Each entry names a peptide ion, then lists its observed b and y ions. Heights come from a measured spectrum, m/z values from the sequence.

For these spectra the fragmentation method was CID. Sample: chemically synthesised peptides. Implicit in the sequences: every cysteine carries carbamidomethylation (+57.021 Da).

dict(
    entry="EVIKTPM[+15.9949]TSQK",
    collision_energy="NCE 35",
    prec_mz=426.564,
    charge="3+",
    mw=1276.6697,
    peak_list=[(138.089,1,"y2^2+"),(147.113,1,"y1"),(181.605,1,"y3^2+"),(229.118,1,"b2"),(232.129,1,"y4^2+"),(275.171,1,"y2"),(305.647,1,"y5^2+"),(342.202,1,"b3"),(354.173,6,"y6^2+"),(362.203,1,"y3"),(404.697,14,"y7^2+"),(408.220,1,"b7^2+"),(458.744,1,"b8^2+"),(463.251,6,"y4"),(468.745,100,"y8^2+"),(502.260,1,"b9^2+"),(525.287,24,"y9^2+"),(566.289,1,"b10^2+"),(571.345,1,"b5"),(574.821,1,"y10^2+"),(610.286,1,"y5"),(707.339,1,"y6"),(808.387,1,"y7"),(916.481,1,"b8"),(936.482,1,"y8")]
)

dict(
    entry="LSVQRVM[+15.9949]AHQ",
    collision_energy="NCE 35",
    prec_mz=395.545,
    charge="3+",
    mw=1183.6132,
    peak_list=[(147.076,1,"y1"),(178.090,1,"y3^2+"),(201.123,8,"b2"),(251.608,1,"y4^2+"),(284.135,1,"y2"),(292.679,1,"b5^2+"),(300.192,1,"b3"),(301.142,1,"y5^2+"),(342.214,1,"b6^2+"),(355.172,1,"y3"),(379.192,6,"y6^2+"),(415.731,1,"b7^2+"),(428.250,1,"b4"),(443.222,24,"y7^2+"),(451.250,1,"b8^2+"),(492.756,100,"y8^2+"),(502.208,1,"y4"),(519.779,6,"b9^2+"),(536.272,47,"y9^2+"),(584.352,1,"b5"),(601.276,1,"y5"),(683.420,1,"b6"),(757.377,1,"y6"),(830.455,1,"b7"),(885.436,1,"y7"),(901.492,1,"b8")]
)

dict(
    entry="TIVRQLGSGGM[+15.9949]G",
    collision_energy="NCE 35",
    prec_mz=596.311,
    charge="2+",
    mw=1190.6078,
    peak_list=[(215.139,14,"b2"),(223.075,8,"y2"),(280.096,6,"y3"),(314.207,5,"b3"),(337.118,14,"y4"),(424.150,20,"y5"),(428.256,3,"b8^2+"),(470.309,16,"b4"),(481.171,67,"y6"),(485.277,11,"b10^2+"),(489.245,29,"y10^2+"),(545.787,2,"y11^2+"),(558.795,77,"b11^2+"),(711.451,100,"b6"),(722.314,8,"y8"),(768.473,35,"b7"),(855.505,33,"b8"),(878.415,17,"y9"),(912.526,13,"b9"),(969.548,14,"b10"),(977.483,27,"y10")]
)